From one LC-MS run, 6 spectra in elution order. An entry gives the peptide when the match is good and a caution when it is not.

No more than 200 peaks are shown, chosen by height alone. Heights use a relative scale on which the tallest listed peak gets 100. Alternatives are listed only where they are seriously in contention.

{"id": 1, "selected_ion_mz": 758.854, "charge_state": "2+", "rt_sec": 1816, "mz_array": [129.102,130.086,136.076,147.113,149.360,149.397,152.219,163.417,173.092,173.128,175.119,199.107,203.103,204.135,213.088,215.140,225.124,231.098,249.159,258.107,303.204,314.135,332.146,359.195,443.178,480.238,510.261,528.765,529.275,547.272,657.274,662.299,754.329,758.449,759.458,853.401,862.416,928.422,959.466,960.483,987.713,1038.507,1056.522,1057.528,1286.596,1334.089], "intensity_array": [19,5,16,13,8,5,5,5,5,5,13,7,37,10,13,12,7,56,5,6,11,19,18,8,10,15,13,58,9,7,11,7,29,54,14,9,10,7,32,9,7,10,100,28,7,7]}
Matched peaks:
1056.522,y10
528.765,y10^2+
231.098,b2
203.103,a2
959.466,y9
1057.528,y10 isotope
314.135,b3-H2O
129.102,y1-H2O
332.146,b3
480.238,y9^2+
213.088,b2-H2O
147.113,y1
303.204,y3
657.274,internal PTVDED
443.178,b4-H2O
862.416,y8
1038.507,y10-H2O
204.135,y2
662.299,y6
547.272,y5
199.107,internal PT
130.086,y1-NH3
Call: TETEPPTVDEDVGK (prob. 0.99)

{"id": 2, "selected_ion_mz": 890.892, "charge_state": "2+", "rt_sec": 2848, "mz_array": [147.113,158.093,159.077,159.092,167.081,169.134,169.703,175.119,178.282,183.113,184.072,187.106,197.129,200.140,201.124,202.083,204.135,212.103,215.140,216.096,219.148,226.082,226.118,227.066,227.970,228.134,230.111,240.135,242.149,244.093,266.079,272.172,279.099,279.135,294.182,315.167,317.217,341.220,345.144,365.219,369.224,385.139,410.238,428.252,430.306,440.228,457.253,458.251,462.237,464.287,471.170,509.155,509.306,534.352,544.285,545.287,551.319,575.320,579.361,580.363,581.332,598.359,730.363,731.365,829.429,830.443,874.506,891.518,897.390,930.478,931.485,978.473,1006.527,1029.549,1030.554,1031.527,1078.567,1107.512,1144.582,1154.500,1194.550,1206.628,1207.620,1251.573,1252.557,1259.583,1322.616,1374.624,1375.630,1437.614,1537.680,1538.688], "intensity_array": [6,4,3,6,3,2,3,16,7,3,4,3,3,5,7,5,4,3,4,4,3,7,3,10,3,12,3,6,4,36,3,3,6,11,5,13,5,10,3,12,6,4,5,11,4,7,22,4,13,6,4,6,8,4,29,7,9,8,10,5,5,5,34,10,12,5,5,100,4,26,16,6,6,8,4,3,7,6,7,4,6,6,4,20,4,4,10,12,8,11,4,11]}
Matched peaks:
244.093,b2
730.363,y6
544.285,y5
930.478,y8
457.253,y4
931.485,y8 isotope
175.119,y1
829.429,y7
1374.624,y12
731.365,y6 isotope
227.066,b2-NH3
1029.549,y9
1375.630,y12 isotope
1144.582,y10
226.082,b2-H2O
440.228,y4-NH3
545.287,y5 isotope
159.092,imm(W)
509.155,internal YDN(deam)D
1537.680,y13
216.096,a2
1030.554,y9 isotope
158.093,y1-NH3
1259.583,y11
Call: N(deam)QYDN(deam)DVTVWSPQGR (prob. 0.90); NQ(deam)YDN(deam)DVTVWSPQGR (prob. 0.10)

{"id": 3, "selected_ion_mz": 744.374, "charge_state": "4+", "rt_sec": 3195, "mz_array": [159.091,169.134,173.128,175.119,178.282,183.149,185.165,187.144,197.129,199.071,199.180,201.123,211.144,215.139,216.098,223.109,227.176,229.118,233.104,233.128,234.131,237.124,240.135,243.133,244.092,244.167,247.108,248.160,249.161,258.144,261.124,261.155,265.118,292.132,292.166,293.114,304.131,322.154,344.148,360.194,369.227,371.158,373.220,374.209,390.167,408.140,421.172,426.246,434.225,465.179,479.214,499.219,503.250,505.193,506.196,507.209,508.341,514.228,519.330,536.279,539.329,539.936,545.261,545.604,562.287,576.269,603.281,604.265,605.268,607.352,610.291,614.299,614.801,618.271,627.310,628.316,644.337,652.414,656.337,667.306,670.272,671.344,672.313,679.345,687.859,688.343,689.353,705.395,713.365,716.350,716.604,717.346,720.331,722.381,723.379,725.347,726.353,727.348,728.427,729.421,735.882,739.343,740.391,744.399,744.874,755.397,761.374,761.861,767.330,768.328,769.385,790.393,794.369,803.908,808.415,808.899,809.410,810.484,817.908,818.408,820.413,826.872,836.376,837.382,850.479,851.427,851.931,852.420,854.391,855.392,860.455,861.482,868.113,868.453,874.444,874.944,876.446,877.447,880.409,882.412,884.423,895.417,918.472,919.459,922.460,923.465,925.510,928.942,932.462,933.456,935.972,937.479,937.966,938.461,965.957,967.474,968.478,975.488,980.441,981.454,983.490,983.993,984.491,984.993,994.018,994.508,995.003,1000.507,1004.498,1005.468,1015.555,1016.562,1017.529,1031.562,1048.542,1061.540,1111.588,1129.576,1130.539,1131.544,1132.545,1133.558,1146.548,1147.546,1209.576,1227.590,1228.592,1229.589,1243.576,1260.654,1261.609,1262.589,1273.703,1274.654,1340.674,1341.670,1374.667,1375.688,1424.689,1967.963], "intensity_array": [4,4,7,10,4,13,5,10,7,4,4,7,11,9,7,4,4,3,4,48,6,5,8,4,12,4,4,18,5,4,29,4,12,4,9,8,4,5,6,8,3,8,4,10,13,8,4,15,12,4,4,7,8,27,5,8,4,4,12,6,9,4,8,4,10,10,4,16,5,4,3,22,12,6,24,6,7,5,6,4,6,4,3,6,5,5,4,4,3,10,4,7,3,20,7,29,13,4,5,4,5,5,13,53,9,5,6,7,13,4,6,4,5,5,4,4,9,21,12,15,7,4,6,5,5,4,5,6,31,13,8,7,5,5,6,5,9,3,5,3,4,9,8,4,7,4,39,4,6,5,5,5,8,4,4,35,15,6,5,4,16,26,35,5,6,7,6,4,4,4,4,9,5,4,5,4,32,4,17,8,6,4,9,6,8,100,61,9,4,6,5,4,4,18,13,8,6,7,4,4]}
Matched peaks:
1227.590,y10
1228.592,y10 isotope
984.491,y17^2+ isotope
967.474,y8
854.391,y7
725.347,y6
505.193,internal PYEN(deam)
983.993,y17^2+
627.310,internal PGTDQK
614.299,y10^2+
248.160,y2
1130.539,y9
604.265,internal PYEN(deam)V
968.478,y8 isotope
818.408,b14^2+ isotope
726.353,y6 isotope
855.392,y7 isotope
767.330,internal PYEN(deam)VY
1340.674,y11
390.167,internal PYE
183.149,a2
614.801,y10^2+ isotope
434.225,y4
817.908,b14^2+
211.144,b2
562.287,y5
374.209,b3
1229.589,y10 2nd isotope
408.140,internal YEN(deam)
1131.544,y9 isotope
503.250,b4
371.158,internal PGTD
1209.576,y10-H2O
507.209,internal YEN(deam)V
545.261,y5-NH3
1341.670,y11 isotope
499.219,internal PGTDQ
344.148,internal EN(deam)V
656.337,y17^3+
852.420,a7
1132.545,y9 2nd isotope
836.376,y7-H2O
874.444,b15^2+
628.316,internal PGTDQK isotope
605.268,internal PYEN(deam)V isotope
984.993,y17^2+ 2nd isotope
874.944,b15^2+ isotope
794.369,internal PYIEYQ
837.382,y7-H2O isotope
506.196,internal PYEN(deam) isotope
249.161,y2 isotope
880.409,b7
1133.558,y9 3rd isotope
421.172,internal EYQ
808.899,b14-H2O^2+
1129.576,y19^2+
545.604,b14^3+
768.328,internal PYEN(deam)VY isotope
Call: IPYEN(deam)VYKPGTDQKLPYIEYQGETK (prob. 0.85); IPYENVYKPGTDQ(deam)KLPYIEYQGETK (prob. 0.10)

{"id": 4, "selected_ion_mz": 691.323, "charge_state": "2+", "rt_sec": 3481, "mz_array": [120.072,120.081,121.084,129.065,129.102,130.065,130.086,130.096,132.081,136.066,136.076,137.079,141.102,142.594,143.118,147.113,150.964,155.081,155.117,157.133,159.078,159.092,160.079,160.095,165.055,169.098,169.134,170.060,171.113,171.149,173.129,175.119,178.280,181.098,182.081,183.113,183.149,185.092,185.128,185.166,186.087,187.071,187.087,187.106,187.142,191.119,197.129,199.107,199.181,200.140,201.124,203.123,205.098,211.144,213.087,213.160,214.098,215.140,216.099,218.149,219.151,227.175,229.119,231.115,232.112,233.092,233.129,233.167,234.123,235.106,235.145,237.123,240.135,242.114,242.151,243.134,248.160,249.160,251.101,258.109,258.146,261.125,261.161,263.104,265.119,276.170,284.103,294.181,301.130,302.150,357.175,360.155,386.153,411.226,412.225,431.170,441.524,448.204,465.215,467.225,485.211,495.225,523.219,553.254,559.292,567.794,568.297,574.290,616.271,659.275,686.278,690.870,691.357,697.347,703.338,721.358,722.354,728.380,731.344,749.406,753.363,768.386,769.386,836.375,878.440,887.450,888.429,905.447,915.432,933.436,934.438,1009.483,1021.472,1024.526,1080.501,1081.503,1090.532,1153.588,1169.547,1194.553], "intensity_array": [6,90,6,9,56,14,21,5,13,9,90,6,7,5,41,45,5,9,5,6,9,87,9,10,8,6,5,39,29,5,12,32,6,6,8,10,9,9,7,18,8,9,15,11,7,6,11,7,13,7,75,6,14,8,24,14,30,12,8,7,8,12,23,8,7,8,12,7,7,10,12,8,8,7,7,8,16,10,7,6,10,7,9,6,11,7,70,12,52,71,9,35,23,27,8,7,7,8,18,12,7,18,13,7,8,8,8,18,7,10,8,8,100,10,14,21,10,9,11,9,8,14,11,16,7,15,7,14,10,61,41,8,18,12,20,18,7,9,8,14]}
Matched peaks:
136.076,imm(Y)
120.081,imm(F)
159.092,imm(W)
284.103,b2-NH3
933.436,y7
129.102,y1-H2O
301.130,b2
147.113,y1
934.438,y7 isotope
360.155,internal FPD
411.226,y3
130.086,y1-NH3
721.358,y5
1080.501,y8
1081.503,y8 isotope
574.290,y4
248.160,y2
836.375,y6
1194.553,y9
703.338,y5-H2O
523.219,internal PDFY
467.225,y7^2+
160.095,imm(W) isotope
915.432,y7-H2O
412.225,y3 isotope
448.204,b3
431.170,b3-NH3
137.079,imm(Y) isotope
121.084,imm(F) isotope
Call: WNFPDFYYTK with an M+1 precursor (prob. 0.99)

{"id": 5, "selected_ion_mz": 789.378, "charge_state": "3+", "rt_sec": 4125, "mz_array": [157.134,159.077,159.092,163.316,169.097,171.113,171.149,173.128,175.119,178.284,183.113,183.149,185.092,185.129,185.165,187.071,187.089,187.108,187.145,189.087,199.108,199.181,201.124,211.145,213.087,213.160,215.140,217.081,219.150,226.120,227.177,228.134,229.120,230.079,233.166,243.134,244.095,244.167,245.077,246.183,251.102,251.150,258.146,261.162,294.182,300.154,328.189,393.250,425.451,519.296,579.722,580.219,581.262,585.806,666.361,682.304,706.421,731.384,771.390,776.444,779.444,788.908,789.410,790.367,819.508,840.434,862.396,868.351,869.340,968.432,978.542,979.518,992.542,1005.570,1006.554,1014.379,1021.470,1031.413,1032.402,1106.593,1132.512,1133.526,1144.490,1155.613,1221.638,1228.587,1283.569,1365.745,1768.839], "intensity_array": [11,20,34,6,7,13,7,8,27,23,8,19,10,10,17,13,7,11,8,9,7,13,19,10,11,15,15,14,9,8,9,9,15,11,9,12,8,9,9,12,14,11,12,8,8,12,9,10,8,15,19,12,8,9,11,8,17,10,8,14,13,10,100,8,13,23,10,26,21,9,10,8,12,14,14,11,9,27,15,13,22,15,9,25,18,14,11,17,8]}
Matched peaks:
1031.413,b9
868.351,b8
1221.638,y11
706.421,y6
1005.570,y9
819.508,y7
1106.593,y10
246.183,y2
1014.379,b9-NH3
251.150,b2
393.250,y3
1144.490,b10
Call: LHDTN(deam)GDNYLDTGELEALFVK with an M+1 precursor (prob. 0.55); LHDTNGDN(deam)YLDTGELEALFVK with an M+1 precursor (prob. 0.30)

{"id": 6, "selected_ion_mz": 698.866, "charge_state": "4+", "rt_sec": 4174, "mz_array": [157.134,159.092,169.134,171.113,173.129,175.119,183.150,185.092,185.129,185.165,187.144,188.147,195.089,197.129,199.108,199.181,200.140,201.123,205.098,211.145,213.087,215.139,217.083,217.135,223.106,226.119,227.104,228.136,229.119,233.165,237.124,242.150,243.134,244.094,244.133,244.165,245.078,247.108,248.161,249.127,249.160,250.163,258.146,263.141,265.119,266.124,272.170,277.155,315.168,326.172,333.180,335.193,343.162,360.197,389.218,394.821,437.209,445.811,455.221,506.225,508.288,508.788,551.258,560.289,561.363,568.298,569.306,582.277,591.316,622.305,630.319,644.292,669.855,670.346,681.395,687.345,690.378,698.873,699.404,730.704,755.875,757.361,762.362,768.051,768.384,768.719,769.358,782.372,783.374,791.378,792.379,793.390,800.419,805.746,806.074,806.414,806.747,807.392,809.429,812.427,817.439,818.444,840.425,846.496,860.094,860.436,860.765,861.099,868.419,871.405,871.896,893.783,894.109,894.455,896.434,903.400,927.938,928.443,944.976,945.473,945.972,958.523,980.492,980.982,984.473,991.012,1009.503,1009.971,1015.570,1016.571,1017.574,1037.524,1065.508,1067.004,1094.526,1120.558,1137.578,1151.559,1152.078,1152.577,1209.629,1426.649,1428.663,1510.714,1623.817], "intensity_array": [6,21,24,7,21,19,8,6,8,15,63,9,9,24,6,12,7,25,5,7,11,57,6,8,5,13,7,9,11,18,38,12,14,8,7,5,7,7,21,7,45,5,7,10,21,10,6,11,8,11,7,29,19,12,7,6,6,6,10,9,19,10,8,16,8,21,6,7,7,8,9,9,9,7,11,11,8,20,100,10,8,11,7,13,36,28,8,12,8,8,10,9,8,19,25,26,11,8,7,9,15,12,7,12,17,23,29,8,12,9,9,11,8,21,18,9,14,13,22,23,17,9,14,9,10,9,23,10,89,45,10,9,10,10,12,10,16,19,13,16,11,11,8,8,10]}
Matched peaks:
1015.570,y9
1016.571,y9 isotope
335.193,y3
201.123,b2
945.473,y17^2+ isotope
944.976,y17^2+
173.129,a2
248.161,y2
568.298,y10-NH3^2+
159.092,y3-H2O^2+
508.288,y9^2+
945.972,y17^2+ 2nd isotope
980.492,y18^2+
326.172,internal PDI
508.788,y9^2+ isotope
1017.574,y9 2nd isotope
1623.817,y15
630.319,y17^3+
812.427,y15^2+
669.855,y12^2+
561.363,y5
755.875,y14^2+
591.316,b5
Call: VTYINELAHQLGDEGHPDIELISTK (prob. 0.90)

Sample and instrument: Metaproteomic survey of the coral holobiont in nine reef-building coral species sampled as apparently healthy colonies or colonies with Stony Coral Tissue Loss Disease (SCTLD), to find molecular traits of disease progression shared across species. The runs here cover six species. The protease here was trypsin. Note that the instrument was Orbitrap Fusion Lumos.